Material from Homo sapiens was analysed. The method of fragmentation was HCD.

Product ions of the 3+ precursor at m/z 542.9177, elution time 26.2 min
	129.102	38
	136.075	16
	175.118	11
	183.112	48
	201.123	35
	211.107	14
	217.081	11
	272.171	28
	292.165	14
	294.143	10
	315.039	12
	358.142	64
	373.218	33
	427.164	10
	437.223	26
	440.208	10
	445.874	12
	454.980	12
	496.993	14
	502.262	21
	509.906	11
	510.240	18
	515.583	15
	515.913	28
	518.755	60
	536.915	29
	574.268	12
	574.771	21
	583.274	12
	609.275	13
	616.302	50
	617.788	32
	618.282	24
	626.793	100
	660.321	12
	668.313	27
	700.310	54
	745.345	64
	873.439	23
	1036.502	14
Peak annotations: 136.075 = Y immonium, 175.118 = y1, 211.107 = b2-NH3, 217.081 = int. SE, 272.171 = y2, 292.165 = int. YK, 358.142 = b3-NH3, 373.218 = y3, 437.223 = y7²⁺, 502.262 = y4, 510.240 = y8-NH3²⁺, 518.755 = y8²⁺, 536.915 = p-H2O³⁺, 574.268 = y9-H2O²⁺, 583.274 = y9²⁺, 616.302 = y5, 617.788 = y10-H2O²⁺, 618.282 = y10-NH3²⁺, 626.793 = y10²⁺, 668.313 = y11-CH4SO²⁺, 700.310 = y11²⁺, 745.345 = y6, 873.439 = y7, 1036.502 = y8
Sequence: QVM[Oxidation]SEYKENETPR
Conf.: confident
Other candidates: n/a
Modifications: oxidation on M3
Mass error: -2.6 ppm
Share of listed intensity explained: 72%
Cleavages seen: 11 of 12
Protein match: Putative ankyrin repeat domain-containing protein 26-like protein (ANKRD26P1, Q6NSI1)
Residues: 218-230
Neutral mass: 1625.731 Da